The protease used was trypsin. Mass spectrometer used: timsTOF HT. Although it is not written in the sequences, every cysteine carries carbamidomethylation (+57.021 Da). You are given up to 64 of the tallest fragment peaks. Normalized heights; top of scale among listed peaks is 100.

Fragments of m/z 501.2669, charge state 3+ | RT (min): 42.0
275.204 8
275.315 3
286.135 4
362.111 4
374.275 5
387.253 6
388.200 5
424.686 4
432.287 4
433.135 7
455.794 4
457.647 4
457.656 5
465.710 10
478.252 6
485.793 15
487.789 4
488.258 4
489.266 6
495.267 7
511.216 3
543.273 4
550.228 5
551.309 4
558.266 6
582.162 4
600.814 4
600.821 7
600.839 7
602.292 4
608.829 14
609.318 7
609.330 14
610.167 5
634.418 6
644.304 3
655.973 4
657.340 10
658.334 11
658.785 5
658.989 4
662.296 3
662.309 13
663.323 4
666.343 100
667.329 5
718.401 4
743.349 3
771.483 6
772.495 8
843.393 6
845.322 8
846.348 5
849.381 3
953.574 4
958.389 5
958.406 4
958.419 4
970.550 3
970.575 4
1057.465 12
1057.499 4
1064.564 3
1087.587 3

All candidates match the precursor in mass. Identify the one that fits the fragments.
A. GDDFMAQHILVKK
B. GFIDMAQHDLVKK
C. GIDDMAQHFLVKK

It's C: GIDDMAQHFLVKK.

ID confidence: confident, 99%
Annotated peaks: 275.204 -> y2, 374.275 -> y3, 634.418 -> y5, 771.483 -> y6, 970.575 -> y8, 485.793 -> y8++, 551.309 -> y9++, 608.829 -> y10++, 666.343 -> y11++, 286.135 -> b3, 953.574 -> y8-NH3, 657.340 -> y11-H2O++, 495.267 -> prec-H2O+++, 433.135 -> DDMA internal, 609.330 -> y10++ M+1